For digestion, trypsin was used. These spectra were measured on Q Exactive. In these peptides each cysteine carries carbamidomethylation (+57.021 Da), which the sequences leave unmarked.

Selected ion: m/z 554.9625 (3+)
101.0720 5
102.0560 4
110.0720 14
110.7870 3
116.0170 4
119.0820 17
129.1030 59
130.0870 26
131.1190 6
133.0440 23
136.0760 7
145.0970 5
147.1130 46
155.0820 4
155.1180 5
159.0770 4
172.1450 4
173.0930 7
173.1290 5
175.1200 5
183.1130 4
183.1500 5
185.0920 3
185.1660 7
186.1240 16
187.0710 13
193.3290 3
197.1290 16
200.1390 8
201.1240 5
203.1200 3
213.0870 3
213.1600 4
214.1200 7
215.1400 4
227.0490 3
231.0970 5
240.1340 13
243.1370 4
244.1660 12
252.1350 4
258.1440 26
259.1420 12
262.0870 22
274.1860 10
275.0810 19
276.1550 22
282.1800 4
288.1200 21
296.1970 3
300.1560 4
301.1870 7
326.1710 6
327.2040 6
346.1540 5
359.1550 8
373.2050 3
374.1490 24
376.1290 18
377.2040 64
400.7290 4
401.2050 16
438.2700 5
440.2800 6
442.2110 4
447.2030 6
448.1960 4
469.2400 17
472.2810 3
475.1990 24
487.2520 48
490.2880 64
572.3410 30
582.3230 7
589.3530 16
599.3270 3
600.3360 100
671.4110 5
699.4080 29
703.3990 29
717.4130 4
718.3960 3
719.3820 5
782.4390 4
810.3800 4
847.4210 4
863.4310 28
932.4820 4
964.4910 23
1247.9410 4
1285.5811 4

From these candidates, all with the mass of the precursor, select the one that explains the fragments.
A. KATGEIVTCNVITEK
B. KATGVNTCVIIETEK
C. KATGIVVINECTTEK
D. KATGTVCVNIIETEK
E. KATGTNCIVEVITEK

Answer: A
The counts of b and y ions that match are 13 for A, 5 for B, 5 for C, 5 for D and 8 for E.

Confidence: almost certain, 99%
Peaks accounted for: 147.1130 y1 | 276.1550 y2 | 377.2040 y3 | 490.2880 y4 | 589.3530 y5 | 703.3990 y6 | 863.4310 y7 | 200.1390 b2 | 301.1870 b3 | 487.2520 b5 | 600.3360 b6 | 699.4080 b7 | 400.7290 b8 2+ | 129.1030 y1-H2O | 130.0870 y1-NH3 | 258.1440 y2-H2O | 472.2810 y4-H2O | 183.1130 b2-NH3 | 469.2400 b5-H2O | 582.3230 b6-H2O | 782.4390 b8-H2O | 172.1450 a2 | 572.3410 a6 | 671.4110 a7 | 145.0970 internal-AT-CO | 155.0820 internal-AT-H2O | 159.0770 internal-TG | 173.0930 internal-AT | 173.1290 internal-VT-CO | 185.1660 internal-IV-CO | 186.1240 internal-NV-CO | 187.0710 internal-GE | 197.1290 internal-IT-H2O | 201.1240 internal-VT | 213.0870 internal-TE-H2O | 213.1600 internal-IV | 214.1200 internal-NV | 215.1400 internal-IT | 231.0970 internal-TE | 262.0870 internal-TC | 275.0810 internal-CN | 288.1200 internal-TGE | 300.1560 internal-GEI | 327.2040 internal-NVI | 359.1550 internal-ATGE | 374.1490 internal-CNV | 376.1290 internal-TCN | 401.2050 internal-TGEI | 475.1990 internal-VTCN | 102.0560 immonium E | 133.0440 immonium C(cam)